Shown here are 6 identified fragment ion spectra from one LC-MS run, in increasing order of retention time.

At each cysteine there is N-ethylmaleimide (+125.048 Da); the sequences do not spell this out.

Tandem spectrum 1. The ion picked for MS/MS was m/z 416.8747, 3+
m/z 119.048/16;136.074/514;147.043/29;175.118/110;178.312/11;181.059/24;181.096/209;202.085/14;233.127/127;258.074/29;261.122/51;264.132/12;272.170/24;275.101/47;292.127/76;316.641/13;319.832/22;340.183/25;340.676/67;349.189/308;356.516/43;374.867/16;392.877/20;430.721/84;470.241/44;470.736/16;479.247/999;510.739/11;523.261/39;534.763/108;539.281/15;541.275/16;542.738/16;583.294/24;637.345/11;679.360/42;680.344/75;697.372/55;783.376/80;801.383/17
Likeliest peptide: YQPYPPRGDR
Est. probability: 90%
Modified residues: none; Monoisotopic mass: 1247.6047 Da; Error: -2.0 ppm; Backbone bonds with an ion: 4 of 9; Precursor neutral mass: 1247.602 Da
What each peak is:
imm(Y): 136.07
y1: 175.12
int PY-CO: 233.13
int PY: 261.12
a2: 264.13
b2-NH3: 275.10
b2: 292.13
y8+++: 319.83
y6-H2O++: 340.18
y6-NH3++: 340.68
y6++: 349.19
y7++: 430.72
y8-H2O++: 470.24
y8-NH3++: 470.74
y8++: 479.25
int PPRGD: 523.26
y9-NH3++: 534.76
y5-NH3: 583.29
y6-H2O: 679.36
y6-NH3: 680.34
y6: 697.37

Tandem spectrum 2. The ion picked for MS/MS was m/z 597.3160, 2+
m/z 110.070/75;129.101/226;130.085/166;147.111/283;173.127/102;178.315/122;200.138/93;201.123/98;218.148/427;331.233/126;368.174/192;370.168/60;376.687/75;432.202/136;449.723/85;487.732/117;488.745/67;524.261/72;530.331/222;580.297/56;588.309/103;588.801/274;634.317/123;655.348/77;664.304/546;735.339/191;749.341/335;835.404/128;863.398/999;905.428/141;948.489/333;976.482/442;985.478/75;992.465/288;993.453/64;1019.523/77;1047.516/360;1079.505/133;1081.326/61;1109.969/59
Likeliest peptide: RTGFSDAQIAK
Est. probability: 99%
Modified residues: none; Monoisotopic mass: 1192.6200 Da; Error: -2.2 ppm; Backbone bonds with an ion: 5 of 10; Precursor neutral mass: 1192.617 Da
What each peak is:
y1-H2O: 129.10
y1-NH3: 130.09
y1: 147.11
y2-H2O: 200.14
y2-NH3: 201.12
y2: 218.15
y3: 331.23
b7++: 368.17
b8++: 432.20
b9++: 488.75
b10++: 524.26
y5: 530.33
p-H2O++: 588.31
p-NH3++: 588.80
b6: 664.30
b7: 735.34
a8: 835.40
b8: 863.40
a9: 948.49
b9: 976.48
y10-H2O: 1019.52
b10: 1047.52

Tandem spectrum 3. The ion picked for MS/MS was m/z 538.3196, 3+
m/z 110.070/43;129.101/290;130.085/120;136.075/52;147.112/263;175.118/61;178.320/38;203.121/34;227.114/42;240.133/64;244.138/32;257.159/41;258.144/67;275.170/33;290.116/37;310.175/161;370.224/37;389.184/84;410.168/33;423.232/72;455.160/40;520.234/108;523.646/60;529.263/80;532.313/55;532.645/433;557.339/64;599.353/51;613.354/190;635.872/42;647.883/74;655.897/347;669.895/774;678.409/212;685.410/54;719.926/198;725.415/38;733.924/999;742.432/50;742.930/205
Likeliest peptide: SRVITVTGPRGTLQK
Est. probability: 90%
Modified residues: none; Monoisotopic mass: 1611.9420 Da; Error: -3.1 ppm; Backbone bonds with an ion: 6 of 14; Precursor neutral mass: 1611.937 Da
What each peak is:
y1-H2O: 129.10
y1-NH3: 130.09
y1: 147.11
b2-NH3: 227.11
b2: 244.14
y2-H2O: 257.16
y2-NH3: 258.14
y2: 275.17
b7-H2O++: 370.22
p-H2O+++: 532.31
p-NH3+++: 532.65
b5: 557.34
b12++: 613.35
y12++: 635.87
b13++: 669.90
y13++: 685.41
b14-NH3++: 725.42
b14++: 733.92

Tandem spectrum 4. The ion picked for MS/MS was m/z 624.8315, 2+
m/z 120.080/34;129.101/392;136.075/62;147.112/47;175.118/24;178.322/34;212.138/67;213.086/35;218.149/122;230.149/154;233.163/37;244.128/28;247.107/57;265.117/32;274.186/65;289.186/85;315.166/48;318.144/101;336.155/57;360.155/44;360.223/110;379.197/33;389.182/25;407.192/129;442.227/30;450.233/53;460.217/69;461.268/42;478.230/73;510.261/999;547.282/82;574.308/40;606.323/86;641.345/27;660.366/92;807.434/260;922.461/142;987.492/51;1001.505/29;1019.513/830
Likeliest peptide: TKPDFIGSEVR
Est. probability: 99%
Modified residues: none; Monoisotopic mass: 1247.6510 Da; Error: -2.0 ppm; Backbone bonds with an ion: 8 of 10; Precursor neutral mass: 1247.648 Da
What each peak is:
imm(F): 120.08
y1: 175.12
b2-H2O: 212.14
int PD: 213.09
b2: 230.15
y2: 274.19
int PDF: 360.16
b4: 442.23
y9++: 510.26
y5: 547.28
y10++: 574.31
y6: 660.37
y7: 807.43
y8: 922.46
y9-H2O: 1001.51
y9: 1019.51

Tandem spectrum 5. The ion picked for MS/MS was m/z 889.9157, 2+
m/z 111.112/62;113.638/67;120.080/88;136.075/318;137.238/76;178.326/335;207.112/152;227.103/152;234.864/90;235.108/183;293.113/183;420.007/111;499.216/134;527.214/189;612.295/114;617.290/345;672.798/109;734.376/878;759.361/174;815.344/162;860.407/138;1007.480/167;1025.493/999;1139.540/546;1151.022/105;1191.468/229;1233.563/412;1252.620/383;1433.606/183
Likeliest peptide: AYYELNPLEDYNFK
Est. probability: 90%
Modified residues: none; Monoisotopic mass: 1777.8199 Da; Error: -1.7 ppm; Backbone bonds with an ion: 4 of 13; Precursor neutral mass: 1777.817 Da
What each peak is:
imm(F): 120.08
imm(Y): 136.08
a2: 207.11
b2: 235.11
int YE: 293.11
a4: 499.22
b4: 527.21
y8-H2O: 1007.48
y8: 1025.49
y9: 1139.54
y10: 1252.62

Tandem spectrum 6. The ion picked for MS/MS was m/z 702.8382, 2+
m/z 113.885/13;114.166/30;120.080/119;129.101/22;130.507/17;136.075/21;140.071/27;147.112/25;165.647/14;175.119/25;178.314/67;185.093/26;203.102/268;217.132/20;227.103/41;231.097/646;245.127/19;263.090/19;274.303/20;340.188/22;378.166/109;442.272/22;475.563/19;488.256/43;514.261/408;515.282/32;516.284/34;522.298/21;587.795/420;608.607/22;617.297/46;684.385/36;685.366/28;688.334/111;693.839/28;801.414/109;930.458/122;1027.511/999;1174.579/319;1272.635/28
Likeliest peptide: TEFPELAECLK
Est. probability: 99%
Modified residues: only the fixed ones; Monoisotopic mass: 1403.6643 Da; Error: -1.7 ppm; Backbone bonds with an ion: 8 of 10; Precursor neutral mass: 1403.662 Da
What each peak is:
imm(F): 120.08
y1-H2O: 129.10
y1: 147.11
a2: 203.10
int FP-CO: 217.13
int PE: 227.10
b2: 231.10
int FP: 245.13
int PEL: 340.19
b3: 378.17
y3: 488.26
y8++: 514.26
y9++: 587.80
y4: 617.30
y5: 688.33
p-H2O++: 693.84
y6: 801.41
y7: 930.46
y8: 1027.51
y9: 1174.58

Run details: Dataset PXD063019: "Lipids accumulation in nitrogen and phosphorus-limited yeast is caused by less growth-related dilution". Organisms in this study: Yarrowia lipolytica and Rhodotorula toruloides. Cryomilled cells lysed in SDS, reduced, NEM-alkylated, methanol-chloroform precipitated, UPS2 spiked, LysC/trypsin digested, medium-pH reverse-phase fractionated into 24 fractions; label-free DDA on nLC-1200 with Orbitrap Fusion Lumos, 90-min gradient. Sample details: strain: IFO0880; material: cells; method: label-free data-dependent acquisition, Orbitrap Fusion Lumos. Digestion of the proteins employed trypsin. Fragmentation = HCD.